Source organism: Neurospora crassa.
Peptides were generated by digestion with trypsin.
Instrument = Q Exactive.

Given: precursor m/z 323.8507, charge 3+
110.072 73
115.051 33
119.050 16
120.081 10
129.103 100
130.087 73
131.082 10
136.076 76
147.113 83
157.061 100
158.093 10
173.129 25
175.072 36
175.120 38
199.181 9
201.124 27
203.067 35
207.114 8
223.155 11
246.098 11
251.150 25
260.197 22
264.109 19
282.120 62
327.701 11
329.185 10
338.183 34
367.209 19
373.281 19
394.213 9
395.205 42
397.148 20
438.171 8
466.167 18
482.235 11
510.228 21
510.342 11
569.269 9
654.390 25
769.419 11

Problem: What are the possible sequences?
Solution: LSDGSHLLK
ID confidence: 0.99
Alternatives: none

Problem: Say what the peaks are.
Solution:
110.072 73 imm H
115.051 33 ?
119.050 16 ?
120.081 10 ?
129.103 100 y1-H2O
130.087 73 y1-NH3
131.082 10 ?
136.076 76 ?
147.113 83 y1
157.061 100 ?
158.093 10 ?
173.129 25 a2
175.072 36 ?
175.120 38 ?
199.181 9 ?
201.124 27 b2
203.067 35 ?
207.114 8 ?
223.155 11 ?
246.098 11 ?
251.150 25 ?
260.197 22 y2
264.109 19 internal-GSH-H2O
282.120 62 internal-GSH
327.701 11 y6²⁺
329.185 10 ?
338.183 34 internal-SHL
367.209 19 ?
373.281 19 y3
394.213 9 ?
395.205 42 internal-GSHL
397.148 20 internal-DGSH
438.171 8 ?
466.167 18 ?
482.235 11 ?
510.228 21 ?
510.342 11 y4
569.269 9 ?
654.390 25 y6
769.419 11 y7

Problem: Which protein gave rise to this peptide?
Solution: D-lactate dehydratase (NCU06603, Q7S9R2), residues 152 to 160.

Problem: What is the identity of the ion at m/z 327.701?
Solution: The peak at m/z 327.701 belongs to y6²⁺, i.e. the last 6 residues (GSHLLK), charge 2+.